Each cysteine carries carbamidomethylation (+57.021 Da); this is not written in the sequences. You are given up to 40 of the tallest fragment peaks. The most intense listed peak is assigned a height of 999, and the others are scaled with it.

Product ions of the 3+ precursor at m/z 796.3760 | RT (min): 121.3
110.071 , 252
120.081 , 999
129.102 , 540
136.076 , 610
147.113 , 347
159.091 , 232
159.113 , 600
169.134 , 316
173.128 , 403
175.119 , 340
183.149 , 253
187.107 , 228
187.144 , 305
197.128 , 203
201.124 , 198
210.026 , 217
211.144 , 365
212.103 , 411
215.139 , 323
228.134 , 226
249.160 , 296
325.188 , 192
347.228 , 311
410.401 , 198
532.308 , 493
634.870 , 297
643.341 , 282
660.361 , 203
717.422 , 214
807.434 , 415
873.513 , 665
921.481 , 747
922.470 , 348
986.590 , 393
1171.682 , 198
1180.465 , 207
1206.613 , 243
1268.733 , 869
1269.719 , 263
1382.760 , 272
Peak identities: {"147.113": "y1", "347.228": "y3", "532.308": "y5", "660.361": "y6", "807.434": "y7", "921.481": "y8", "1206.613": "y11", "187.107": "b2", "129.102": "y1-H2O", "643.341": "y6-NH3", "159.113": "a2", "120.081": "imm(F)"}
Peptide call: SVDETTQAMAFDGINFQGQSLK
Estimated confidence: highly likely
Molecular formula: C102H159N27O37S; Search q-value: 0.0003; Protein match: Splicing factor U2AF subunit (DPMN_024274, A0A9D4RC58); Residues: 187-208; Neutral mass: 2386.106 Da; Stretches of unproven order: S1-V2, D3-F11, D12-I14, G18-Q19, S20-L21
Further peaks fit a co-eluting peptide: LPNPNALGVLTTLNR, charge 2, m/z 796.96; its peaks: y1 175.119, b2 211.144, b3 325.188, y6 717.422, y8 873.513, y11 1171.682, y12 1268.733

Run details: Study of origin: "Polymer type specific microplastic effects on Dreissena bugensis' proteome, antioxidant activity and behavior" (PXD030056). Sample source (organism): Dreissena rostriformis bugensis. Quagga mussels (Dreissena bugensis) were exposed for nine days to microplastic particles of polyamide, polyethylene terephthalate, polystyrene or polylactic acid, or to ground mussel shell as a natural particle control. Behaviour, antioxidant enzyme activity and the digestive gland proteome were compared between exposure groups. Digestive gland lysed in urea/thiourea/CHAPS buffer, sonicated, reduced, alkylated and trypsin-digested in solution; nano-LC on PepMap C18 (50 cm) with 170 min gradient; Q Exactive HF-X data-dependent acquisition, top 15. The sample: material: digestive gland. Digestion was done with trypsin. The spectra were recorded on Q Exactive HF-X.